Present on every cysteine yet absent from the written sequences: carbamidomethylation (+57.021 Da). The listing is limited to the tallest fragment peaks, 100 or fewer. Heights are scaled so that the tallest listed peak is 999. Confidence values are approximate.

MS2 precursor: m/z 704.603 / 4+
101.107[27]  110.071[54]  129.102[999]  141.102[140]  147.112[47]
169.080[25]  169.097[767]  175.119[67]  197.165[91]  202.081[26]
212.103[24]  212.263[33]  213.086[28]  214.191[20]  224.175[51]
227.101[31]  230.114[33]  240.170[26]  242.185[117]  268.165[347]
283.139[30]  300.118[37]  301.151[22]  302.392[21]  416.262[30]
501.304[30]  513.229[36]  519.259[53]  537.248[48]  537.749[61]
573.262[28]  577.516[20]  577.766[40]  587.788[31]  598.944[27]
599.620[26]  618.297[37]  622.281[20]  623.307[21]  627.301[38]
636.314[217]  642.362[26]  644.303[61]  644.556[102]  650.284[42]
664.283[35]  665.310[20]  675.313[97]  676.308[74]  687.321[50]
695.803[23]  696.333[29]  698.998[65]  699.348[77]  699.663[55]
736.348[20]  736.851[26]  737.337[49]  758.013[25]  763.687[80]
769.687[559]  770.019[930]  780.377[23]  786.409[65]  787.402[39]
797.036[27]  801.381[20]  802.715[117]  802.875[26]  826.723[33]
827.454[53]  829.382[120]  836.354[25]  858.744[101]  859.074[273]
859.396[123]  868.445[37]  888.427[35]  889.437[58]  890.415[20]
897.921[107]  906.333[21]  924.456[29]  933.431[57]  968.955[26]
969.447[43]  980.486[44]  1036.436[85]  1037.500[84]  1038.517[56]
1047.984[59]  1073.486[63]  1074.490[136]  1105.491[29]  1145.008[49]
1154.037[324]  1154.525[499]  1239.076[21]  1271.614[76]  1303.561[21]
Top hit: KIPAVPN[+0.9840]GTAAHGEAEPHGGHSGPELQR, 0.95
Modified residues: deamidation on N7; Theoretical neutral mass: 2814.3798 Da; Source protein: Sodium-driven chloride bicarbonate exchanger (Slc4a10, Q5DTL9); Position in protein: 451-478; Protein's organism: Mus musculus; Residues the ladder does not order: K1-I2, G8-T9, G13-E14, A15-E16, G20-H21, S22-G23, P24-E25, L26-Q27
Assignments: 101.107 (a1) | 110.071 (imm(H)) | 175.119 (y1) | 212.103 (int GTA-H2O) | 214.191 (a2) | 224.175 (b2-H2O) | 230.114 (int GTA) | 242.185 (b2) | 268.165 (int PAV) | 301.151 (int GTAA) | 416.262 (y3) | 513.229 (int PN[+0.9840]GTAA) | 519.259 (y10++) | 587.788 (y11++) | 598.944 (y17+++) | 627.301 (y12-H2O++) | 636.314 (y12++) | 642.362 (y5) | 644.303 (y26++++) | 644.556 (y26++++ isotope) | 698.998 (y21+++) | 736.348 (y14++) | 736.851 (y14++ isotope) | 737.337 (y22+++) | 769.687 (y23+++) | 770.019 (y23+++ isotope) | 786.409 (y7) | 787.402 (y7 isotope) | 802.715 (y24+++) | 829.382 (y16++) | 858.744 (y26+++) | 859.074 (y26+++ isotope) | 859.396 (y26+++ 2nd isotope) | 897.921 (y17++) | 933.431 (y18++) | 968.955 (y19++) | 969.447 (y19++ isotope) | 980.486 (y9) | 1037.500 (y10) | 1038.517 (y10 isotope) | 1047.984 (y21++) | 1105.491 (y22++) | 1145.008 (y23-H2O++) | 1154.037 (y23++) | 1154.525 (y23++ isotope) | 1239.076 (y25++) | 1271.614 (y12)

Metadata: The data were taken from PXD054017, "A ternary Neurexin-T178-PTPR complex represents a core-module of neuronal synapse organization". The study covers Mus musculus and Rattus norvegicus. Sample conditions: material: brain membrane fraction; treatment: none (input membranes); method: Q Exactive HF-X, HCD top25. Digested with trypsin. For these spectra the fragmentation method was HCD.